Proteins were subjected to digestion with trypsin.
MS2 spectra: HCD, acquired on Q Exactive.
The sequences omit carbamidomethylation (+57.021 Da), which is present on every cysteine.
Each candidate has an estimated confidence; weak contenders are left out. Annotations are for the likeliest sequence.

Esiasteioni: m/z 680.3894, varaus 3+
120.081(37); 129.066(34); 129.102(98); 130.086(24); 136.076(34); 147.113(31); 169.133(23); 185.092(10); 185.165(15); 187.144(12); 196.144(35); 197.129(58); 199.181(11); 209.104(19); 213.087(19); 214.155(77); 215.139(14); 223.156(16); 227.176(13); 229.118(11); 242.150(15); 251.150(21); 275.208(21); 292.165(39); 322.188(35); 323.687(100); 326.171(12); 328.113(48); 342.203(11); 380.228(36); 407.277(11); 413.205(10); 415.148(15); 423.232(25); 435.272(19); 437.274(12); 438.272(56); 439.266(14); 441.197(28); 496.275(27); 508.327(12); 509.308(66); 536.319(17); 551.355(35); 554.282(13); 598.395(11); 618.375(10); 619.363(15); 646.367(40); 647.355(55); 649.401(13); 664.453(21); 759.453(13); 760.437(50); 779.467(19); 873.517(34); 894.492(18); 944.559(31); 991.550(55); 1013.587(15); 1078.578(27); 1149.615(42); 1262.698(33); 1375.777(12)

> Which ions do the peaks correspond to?
147.113 (y1); 275.208 (y2); 438.272 (y3); 551.355 (y4); 779.467 (y6); 894.492 (y7); 991.550 (y8); 496.275 (y8^2+); 1078.578 (y9); 1149.615 (y10); 1262.698 (y11); 1375.777 (y12); 242.150 (b2); 129.102 (y1-H2O); 130.086 (y1-NH3); 326.171 (b3-NH3); 509.308 (b5-H2O); 646.367 (b6-H2O); 647.355 (b6-NH3); 323.687 (b6-H2O^2+); 759.453 (b7-H2O); 760.437 (b7-NH3); 380.228 (b7-H2O^2+); 873.517 (b8-NH3); 944.559 (b9-NH3); 214.155 (a2); 185.092 (SP internal); 187.144 (IT-CO internal); 197.129 (IT-H2O internal); 199.181 (II-CO internal); 209.104 (AH internal); 213.087 (PD internal); 215.139 (IT internal); 223.156 (HI-CO internal); 227.176 (II internal); 229.118 (DI internal); 251.150 (HI internal); 292.165 (YK internal); 322.188 (IAH internal); 328.113 (PDD internal); 342.203 (DII internal); 415.148 (SPDD internal); 423.232 (TIAH internal); 435.272 (IAHI internal); 441.197 (PDDI internal); 554.282 (PDDII internal); 136.076 (Imm-Y)

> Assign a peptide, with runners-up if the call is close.
QITIAHIIASPDDIIYKK, secure

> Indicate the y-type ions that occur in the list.
y1, y2, y3, y4, y6, y7, y8, y9, y10, y11 and y12.

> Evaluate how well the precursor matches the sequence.
Compared with the calculated m/z (680.3894), the error amounts to 0.0 ppm.